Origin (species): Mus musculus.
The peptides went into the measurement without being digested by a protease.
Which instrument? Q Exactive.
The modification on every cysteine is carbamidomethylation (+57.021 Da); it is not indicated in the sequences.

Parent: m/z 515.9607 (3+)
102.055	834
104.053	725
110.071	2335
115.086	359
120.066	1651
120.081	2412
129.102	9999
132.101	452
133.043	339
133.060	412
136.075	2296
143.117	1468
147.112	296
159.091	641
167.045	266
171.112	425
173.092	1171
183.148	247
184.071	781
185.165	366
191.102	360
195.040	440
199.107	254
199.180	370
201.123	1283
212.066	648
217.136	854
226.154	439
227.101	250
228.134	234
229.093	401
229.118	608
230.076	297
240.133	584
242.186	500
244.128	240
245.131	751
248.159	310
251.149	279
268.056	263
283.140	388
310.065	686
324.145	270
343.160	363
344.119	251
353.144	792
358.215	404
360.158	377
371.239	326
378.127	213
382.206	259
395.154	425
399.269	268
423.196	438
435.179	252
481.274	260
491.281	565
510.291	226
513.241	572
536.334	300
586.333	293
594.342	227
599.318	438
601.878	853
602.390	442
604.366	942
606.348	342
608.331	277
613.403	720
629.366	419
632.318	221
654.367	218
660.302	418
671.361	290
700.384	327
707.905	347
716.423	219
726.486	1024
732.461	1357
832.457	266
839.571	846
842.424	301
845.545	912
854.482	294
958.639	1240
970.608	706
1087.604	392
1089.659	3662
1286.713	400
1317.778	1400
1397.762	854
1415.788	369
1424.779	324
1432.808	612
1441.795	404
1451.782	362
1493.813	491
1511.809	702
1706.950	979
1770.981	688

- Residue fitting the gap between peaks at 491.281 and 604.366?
  Between the peaks lies a gap of 113.085, matching leucine or isoleucine (L/I), for which the residue mass is 113.084.

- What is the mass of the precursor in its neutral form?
  1544.860 Da, from (m/z − 1.00728) × 3.

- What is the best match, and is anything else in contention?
  - NNDIMLIKLKTAAT (99%)

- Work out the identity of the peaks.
  y1-H2O 102.055
imm(M) 104.053
y1 120.066
y2-H2O 173.092
y2 191.102
b2-NH3 212.066
b2 229.093
y3-H2O 244.128
int NDI 343.160
b3 344.119
y7-NH3^2 358.215
int DIM 360.158
y5 491.281
precursor-NH3^3 510.291
y10-H2O^2 536.334
y11^2 601.878
y6 604.366
y13-NH3^2 707.905
y7 732.461
y8 845.545
y10 1089.659
y12 1317.778

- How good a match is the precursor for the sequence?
  By calculation the m/z is 515.9605, which means an error of +0.4 ppm.

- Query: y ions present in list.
  y1, y2, y5, y6, y7, y8, y10, y11 and y12.

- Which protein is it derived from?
  trypsin (Prss3b, Q9CPN9), residues 106 to 119.